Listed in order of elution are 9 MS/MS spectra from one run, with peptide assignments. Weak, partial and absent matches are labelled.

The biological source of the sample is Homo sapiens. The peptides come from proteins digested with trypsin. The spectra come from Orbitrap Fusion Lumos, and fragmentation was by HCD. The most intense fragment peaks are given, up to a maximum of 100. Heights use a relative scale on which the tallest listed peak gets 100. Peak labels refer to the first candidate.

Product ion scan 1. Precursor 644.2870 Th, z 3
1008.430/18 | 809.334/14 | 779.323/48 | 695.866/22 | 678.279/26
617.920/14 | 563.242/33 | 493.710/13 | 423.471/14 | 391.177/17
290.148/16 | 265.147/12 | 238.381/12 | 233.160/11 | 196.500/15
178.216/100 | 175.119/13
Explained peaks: y1 +R (175.119) | y2 +D (290.148) | y5 +TGD (563.242) | y6 +D (678.279) | y7 +T (779.323) | y9 +TQ (1008.430) | b5 (809.334)
Proposed sequence: C[Carbamidomethyl]K[GG]QMFLTQTDTGDDR isolated at M+1 (prob. 0.99)

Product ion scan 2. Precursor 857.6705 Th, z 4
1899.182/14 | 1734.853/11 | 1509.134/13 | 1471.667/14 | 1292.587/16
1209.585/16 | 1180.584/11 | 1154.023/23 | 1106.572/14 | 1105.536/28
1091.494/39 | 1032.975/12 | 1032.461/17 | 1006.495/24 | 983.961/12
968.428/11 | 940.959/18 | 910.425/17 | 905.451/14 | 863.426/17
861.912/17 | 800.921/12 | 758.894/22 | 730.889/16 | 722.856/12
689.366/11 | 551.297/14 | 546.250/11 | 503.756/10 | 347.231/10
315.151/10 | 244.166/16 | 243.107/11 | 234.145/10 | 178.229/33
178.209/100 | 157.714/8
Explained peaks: y2 +SK (234.145) | y3 +I (347.231) | y10 (1091.494) | y10^2 (546.250) | y12 +SN (1292.587) | y15^2 +TSK[GG] (861.912) | y17^2 +MI (983.961) | b9 (1006.495) | b9^2 (503.756) | b13^2 (730.889)
Proposed sequence: TSEPLHNVQVLNQMITSK[GG]SNPGNNMAC[Carbamidomethyl]ISK isolated at M+1 (prob. 0.60) or none of these (prob. 0.40)

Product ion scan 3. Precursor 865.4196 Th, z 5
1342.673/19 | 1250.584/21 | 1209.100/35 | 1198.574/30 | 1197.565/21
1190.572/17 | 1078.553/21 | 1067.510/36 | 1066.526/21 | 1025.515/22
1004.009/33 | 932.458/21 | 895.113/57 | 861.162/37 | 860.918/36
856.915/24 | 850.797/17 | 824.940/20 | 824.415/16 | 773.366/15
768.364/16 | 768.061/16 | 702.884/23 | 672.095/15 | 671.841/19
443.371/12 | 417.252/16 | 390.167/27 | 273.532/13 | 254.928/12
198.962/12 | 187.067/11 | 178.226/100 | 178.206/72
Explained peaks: y2 +K[GG]R (417.252) | y11^2 (702.884) | y13^2 +MI (824.940) | y17^2 (1004.009) | y23^3 (895.113) | b9 (932.458) | b12 +GFN (1250.584) | internal PYE (390.167)
Proposed sequence: LQSGQFGDVGFNPYEPAVDFFSGDVMIHPVTNRPADK[GG]R isolated at M+1 (prob. 0.55) or none of these (prob. 0.45)

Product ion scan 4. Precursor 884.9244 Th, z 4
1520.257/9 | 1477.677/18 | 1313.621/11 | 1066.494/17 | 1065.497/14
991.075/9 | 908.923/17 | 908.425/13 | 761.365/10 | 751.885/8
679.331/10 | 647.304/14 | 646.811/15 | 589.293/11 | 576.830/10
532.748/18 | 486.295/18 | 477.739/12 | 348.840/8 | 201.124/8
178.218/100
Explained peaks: y4 (486.295) | y9 (1313.621) | y13^2 (908.425) | b5 (679.331) | b8^2 +QEQ (532.748) | b9^2 +L (589.293) | b10^2 +D (646.811) | y13^2+i (908.923)
Proposed sequence: YHQHLQEQLDLDLSPLEYMMK[GG]C[Carbamidomethyl]YPEIK isolated at M+1 (prob. 0.90)

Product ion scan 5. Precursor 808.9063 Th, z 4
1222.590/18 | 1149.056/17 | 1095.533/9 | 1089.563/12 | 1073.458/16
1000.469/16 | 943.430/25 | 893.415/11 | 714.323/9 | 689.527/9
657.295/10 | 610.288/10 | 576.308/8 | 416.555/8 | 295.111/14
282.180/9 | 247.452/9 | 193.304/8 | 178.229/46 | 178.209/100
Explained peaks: y16^2 (943.430) | y20^2 (1149.056) | y21^2 +F (1222.590) | b2 +MY (295.111) | internal PAL (282.180)
Proposed sequence: MYVPALIFGQLLTSSNYDDDEK[GG]KVTGGR isolated at M+1 (prob. 0.35) or MYVPALIFGQLLTSSNYDDDEKK[GG]VTGGR isolated at M+1 (prob. 0.25) or none of these (prob. 0.40)
Localization is not certain.

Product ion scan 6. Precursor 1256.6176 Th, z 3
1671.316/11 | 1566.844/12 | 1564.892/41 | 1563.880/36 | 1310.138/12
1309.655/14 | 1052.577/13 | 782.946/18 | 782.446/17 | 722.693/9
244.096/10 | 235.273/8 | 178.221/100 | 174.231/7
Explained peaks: y8 (1052.577) | y13 (1563.880) | y13^2 (782.446) | b2 +EN (244.096) | y13^2+i (782.946) | y13+i (1564.892)
Proposed sequence: ENLASDMYLISQMDSDQYVPITTVANLDHIK[GG]K isolated at M+1 (prob. 0.55) or none of these (prob. 0.45)

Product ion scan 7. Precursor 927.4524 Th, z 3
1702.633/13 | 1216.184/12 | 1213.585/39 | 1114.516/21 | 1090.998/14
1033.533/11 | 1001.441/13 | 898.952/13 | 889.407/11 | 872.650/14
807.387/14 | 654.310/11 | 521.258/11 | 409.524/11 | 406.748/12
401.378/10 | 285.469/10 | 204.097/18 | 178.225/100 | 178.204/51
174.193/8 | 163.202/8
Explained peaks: y2 +GQ (204.097) | b8 (1001.441) | b9 +L (1114.516) | b10 +V (1213.585) | internal K[GG]MF (521.258)
Proposed sequence: NISHYEEQLVK[GG]MFGSSVDLGNLGQ isolated at M+1 (prob. 0.60) or none of these (prob. 0.40)

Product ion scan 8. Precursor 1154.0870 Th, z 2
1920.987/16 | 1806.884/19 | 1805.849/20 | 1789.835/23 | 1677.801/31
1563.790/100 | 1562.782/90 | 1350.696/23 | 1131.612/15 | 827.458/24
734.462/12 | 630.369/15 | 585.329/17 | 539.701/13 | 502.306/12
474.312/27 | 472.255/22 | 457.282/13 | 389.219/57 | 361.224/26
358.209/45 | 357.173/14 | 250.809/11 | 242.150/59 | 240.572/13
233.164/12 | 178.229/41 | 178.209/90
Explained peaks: y3 +PNK (358.209) | y4 +N (472.255) | y5 +L (585.329) | y7 +EI (827.458) | y11 (1350.696) | y13 +PD (1562.782) | y14 +D (1677.801) | y15 +Q (1805.849) | b3 +GLA (242.150) | b4 +F (389.219) | b5 +I (502.306) | b6 +Q (630.369) | a4 (361.224) | y13+i (1563.790)
Proposed sequence: GLAFIQDPDGYW[Trp->Kynurenin]IEILNPNK (prob. 0.85) or none of these (prob. 0.15)

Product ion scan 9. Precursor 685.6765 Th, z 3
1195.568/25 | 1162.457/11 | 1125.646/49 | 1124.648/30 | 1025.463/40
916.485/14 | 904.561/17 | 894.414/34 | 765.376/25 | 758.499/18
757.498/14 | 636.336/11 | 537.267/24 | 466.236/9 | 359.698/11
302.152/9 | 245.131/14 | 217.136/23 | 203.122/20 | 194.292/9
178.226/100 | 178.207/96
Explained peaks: y4 (466.236) | y5 +A (537.267) | y6 +V (636.336) | y7 +E (765.376) | y8 +E (894.414) | y9 +M (1025.463) | y11 +GI (1195.568) | b7 (916.485) | a2 (203.122) | internal GIM (302.152)
Proposed sequence: VMC[Carbamidomethyl]K[GG]IIGIMEEVADGFK isolated at M+1 (prob. 0.99)